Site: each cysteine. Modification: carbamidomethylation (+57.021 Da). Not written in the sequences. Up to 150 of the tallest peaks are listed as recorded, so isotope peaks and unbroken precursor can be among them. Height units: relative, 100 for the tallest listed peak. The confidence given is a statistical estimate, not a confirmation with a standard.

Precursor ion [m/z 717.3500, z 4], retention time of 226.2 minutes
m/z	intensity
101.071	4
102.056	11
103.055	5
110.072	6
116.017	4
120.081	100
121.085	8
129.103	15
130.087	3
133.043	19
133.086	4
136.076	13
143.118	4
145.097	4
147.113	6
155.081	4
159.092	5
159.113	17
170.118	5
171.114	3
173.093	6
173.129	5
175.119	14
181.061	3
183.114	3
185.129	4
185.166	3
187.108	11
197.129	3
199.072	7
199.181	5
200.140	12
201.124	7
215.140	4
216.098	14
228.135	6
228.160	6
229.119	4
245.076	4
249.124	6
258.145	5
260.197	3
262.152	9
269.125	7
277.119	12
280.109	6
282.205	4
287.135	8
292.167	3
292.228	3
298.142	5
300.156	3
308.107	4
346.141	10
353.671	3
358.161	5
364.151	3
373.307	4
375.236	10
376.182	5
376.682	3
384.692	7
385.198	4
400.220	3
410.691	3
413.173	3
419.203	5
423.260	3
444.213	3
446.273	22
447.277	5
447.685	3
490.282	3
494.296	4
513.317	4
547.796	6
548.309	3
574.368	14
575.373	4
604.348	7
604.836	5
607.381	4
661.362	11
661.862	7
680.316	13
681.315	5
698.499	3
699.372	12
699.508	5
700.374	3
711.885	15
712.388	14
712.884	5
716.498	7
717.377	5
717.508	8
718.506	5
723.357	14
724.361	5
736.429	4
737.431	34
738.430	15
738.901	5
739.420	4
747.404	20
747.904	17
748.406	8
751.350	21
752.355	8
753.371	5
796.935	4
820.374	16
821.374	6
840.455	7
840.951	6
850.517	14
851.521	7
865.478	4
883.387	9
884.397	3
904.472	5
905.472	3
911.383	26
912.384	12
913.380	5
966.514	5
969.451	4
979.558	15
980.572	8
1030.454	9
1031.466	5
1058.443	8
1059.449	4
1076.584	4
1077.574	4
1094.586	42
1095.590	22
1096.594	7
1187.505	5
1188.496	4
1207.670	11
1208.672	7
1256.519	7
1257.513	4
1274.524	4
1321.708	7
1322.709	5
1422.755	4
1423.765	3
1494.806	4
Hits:
- FDRFNACFESVATNIDEIYKALSR (high)
Modified residues: only the fixed ones | Theoretical neutral mass: 2865.3756 Da | Intensity explained: 76% | Cleavages seen: 20 of 23 | Species: Homo sapiens | Observed mass: 2865.371 Da | Order not shown by the fragments: F1-R3, F4-N5
Assigned peaks: 102.056 imm(E), 120.081 imm(F), 121.085 imm(F) iso1, 133.043 imm(C(cam)), 136.076 imm(Y), 143.118 internal-VA-CO, 145.097 internal-AT-CO, 155.081 internal-AT-H2O, 159.113 internal-SV-CO, 171.114 internal-VA, 173.093 internal-AT, 173.129 internal-LS-CO, 175.119 y1, 183.114 internal-LS-H2O, 185.129 internal-AL, 187.108 internal-SV, 200.140 internal-KA, 201.124 internal-LS, 216.098 internal-TN, 228.135 internal-NI, 229.119 internal-ID, 245.076 internal-DE, 249.124 internal-FE-CO, 258.145 internal-SVA, 262.152 y2, 269.125 internal-ATN-H2O, 277.119 internal-FE, 280.109 internal-CF-CO, 287.135 internal-ATN, 292.167 internal-YK, 308.107 internal-CF, 346.141 internal-FES-H2O, 358.161 internal-IDE, 364.151 internal-FES, 375.236 y3, 376.182 b6++, 376.682 b6++ iso1, 400.220 internal-ATNI, 419.203 b3, 444.213 internal-TNID, 446.273 y4, 447.277 y4 iso1, 447.685 b7-NH3++, 490.282 y8++, 547.796 y9++, 574.368 y5, 575.373 y5 iso1, 661.362 y11++, 661.862 y11++ iso1, 680.316 b5, 681.315 b5 iso1, 711.885 y12++, 712.388 y12++ iso1, 712.884 y12++ iso2, 723.357 a6, 724.361 a6 iso1, 737.431 y6, 738.430 y6 iso1, 747.404 y13++, 747.904 y13++ iso1, 748.406 y13++ iso2, 751.350 b6, 752.355 b6 iso1, 796.935 y14++, 840.455 y15++, 840.951 y15++ iso1, 850.517 y7, 851.521 y7 iso1, 883.387 a7, 884.397 a7 iso1, 911.383 b7, 912.384 b7 iso1, 913.380 b7 iso2, 979.558 y8, 1030.454 a8, 1031.466 a8 iso1, 1058.443 b8, 1059.449 b8 iso1, 1076.584 y9-H2O, 1094.586 y9, 1095.590 y9 iso1, 1096.594 y9 iso2, 1187.505 b9, 1207.670 y10, 1208.672 y10 iso1, 1256.519 b10-H2O, 1257.513 b10-H2O iso1, 1274.524 b10, 1321.708 y11, 1322.709 y11 iso1, 1422.755 y12, 1423.765 y12 iso1

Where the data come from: Taxon: Homo sapiens. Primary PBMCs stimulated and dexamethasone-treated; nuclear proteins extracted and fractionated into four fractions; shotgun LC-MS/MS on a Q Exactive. Conditions of this sample: material: peripheral blood mononuclear cells; treatment: inflammatory stimulation plus dexamethasone; extract: nuclear proteins; method: Q Exactive LC-MS/MS. Digestion: trypsin. The spectra were recorded with HCD fragmentation.